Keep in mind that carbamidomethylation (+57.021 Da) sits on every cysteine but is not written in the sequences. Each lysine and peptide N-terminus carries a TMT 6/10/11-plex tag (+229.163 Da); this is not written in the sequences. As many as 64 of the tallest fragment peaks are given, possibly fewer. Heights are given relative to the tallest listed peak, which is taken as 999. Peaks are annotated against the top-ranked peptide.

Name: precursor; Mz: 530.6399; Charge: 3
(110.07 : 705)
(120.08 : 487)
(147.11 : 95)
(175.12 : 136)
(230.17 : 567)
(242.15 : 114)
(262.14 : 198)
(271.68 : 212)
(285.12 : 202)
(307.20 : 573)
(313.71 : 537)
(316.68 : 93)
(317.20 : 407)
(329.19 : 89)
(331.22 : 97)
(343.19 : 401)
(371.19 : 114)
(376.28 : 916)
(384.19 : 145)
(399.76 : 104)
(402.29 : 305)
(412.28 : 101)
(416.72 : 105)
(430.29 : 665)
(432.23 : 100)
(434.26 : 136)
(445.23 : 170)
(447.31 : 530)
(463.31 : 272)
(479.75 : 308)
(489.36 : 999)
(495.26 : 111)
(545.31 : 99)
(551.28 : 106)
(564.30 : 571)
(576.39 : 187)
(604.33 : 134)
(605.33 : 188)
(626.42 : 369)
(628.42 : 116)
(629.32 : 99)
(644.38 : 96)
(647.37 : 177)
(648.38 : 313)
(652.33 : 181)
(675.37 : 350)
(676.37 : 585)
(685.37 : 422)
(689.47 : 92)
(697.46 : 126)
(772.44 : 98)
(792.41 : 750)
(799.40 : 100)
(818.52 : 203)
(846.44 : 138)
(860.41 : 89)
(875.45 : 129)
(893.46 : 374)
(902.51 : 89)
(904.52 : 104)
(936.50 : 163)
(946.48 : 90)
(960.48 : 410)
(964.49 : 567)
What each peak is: 489.36 (y2), 376.28 (y1), 792.41 (b5), 110.07 (imm(H)), 564.30 (b3), 230.17 (whole tag), 964.49 (b7), 313.71 (y3²⁺), 893.46 (b6), 626.42 (y3), 936.50 (a7), 875.45 (b6-H2O), 697.46 (y4), 551.28 (b8²⁺), 399.76 (y5²⁺), 946.48 (b7-H2O)
Peptide call: YGNIDTAHLK, probability 99%
PTMs: only the fixed ones
Theoretical neutral mass: 1588.8979 Da
Precursor mass error: -0.0 ppm
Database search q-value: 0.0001
Protein match: Glycine cleavage system P protein (GLDC, A0ABI7X759)
Protein's organism: Felis catus
Order not fixed by the main ion series: Y1-N3, I4-D5

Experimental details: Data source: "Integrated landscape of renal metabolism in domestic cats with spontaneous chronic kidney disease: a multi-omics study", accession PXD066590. The specimen is from Felis catus. Conditions of this sample: material: kidney medulla. The proteins had been digested by trypsin. The instrument used was Orbitrap Fusion Lumos.